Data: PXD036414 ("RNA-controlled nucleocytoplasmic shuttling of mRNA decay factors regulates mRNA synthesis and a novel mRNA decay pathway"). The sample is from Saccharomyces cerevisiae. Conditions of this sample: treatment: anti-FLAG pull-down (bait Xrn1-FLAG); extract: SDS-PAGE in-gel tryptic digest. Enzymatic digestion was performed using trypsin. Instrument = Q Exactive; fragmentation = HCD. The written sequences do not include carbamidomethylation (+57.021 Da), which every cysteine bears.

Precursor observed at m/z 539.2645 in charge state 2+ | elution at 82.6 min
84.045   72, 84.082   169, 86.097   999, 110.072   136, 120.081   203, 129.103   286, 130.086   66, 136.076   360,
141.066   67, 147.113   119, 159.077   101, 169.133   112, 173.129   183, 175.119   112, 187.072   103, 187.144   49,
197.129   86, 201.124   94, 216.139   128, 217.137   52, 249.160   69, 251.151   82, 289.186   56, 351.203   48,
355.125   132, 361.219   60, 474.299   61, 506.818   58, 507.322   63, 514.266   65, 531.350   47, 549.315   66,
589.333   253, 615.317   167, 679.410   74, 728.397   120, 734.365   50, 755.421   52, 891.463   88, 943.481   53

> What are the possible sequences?
1. GEYITYGFK [0.99]

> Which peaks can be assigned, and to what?
imm. E-H2O = 84.045, imm. K-NH3 = 84.082, imm. L/I = 86.097, imm. F = 120.081, y1-H2O = 129.103, y1-NH3 = 130.086, imm. Y = 136.076, y1 = 147.113, a2 = 159.077, b2 = 187.072, y3 = 351.203, y4 = 514.266, y5 = 615.317, y6 = 728.397, y7 = 891.463

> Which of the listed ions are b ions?
b2.

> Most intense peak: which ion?
The peak at m/z 86.097 comes from imm. L/I, that is, the immonium ion of leucine or isoleucine.

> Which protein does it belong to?
tRNA (34-2'-O)-methyltransferase regulator RTT10 (RTT10, Q08924), residues 580 to 588.